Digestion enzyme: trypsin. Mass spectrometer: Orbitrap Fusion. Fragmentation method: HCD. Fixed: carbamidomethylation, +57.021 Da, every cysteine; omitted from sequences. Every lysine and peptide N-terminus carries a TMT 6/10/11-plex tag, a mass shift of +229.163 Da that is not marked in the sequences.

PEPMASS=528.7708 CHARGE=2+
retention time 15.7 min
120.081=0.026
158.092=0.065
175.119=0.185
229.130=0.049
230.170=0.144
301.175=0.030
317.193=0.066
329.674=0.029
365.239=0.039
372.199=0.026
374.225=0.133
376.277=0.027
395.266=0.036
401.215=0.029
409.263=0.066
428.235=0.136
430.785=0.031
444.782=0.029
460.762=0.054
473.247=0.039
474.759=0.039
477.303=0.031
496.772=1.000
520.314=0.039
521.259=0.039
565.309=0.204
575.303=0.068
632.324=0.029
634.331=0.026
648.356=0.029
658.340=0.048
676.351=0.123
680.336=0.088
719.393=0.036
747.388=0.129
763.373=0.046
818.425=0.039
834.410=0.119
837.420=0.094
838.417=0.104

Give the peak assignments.
  120.081 imm F
  158.092 y1-NH3
  175.119 y1
  229.130 y2-NH3
  230.170 whole tag
  317.193 y3
  401.215 y4-NH3
  428.235 b2-CH4SO
  496.772 parent-CH4SO(2+)
  565.309 y5
  575.303 b3-CH4SO
  676.351 b4-CH4SO
  680.336 y6
  747.388 b5-CH4SO
  818.425 b6-CH4SO

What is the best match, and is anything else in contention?
M[+15.9949]DFTAAR - 99%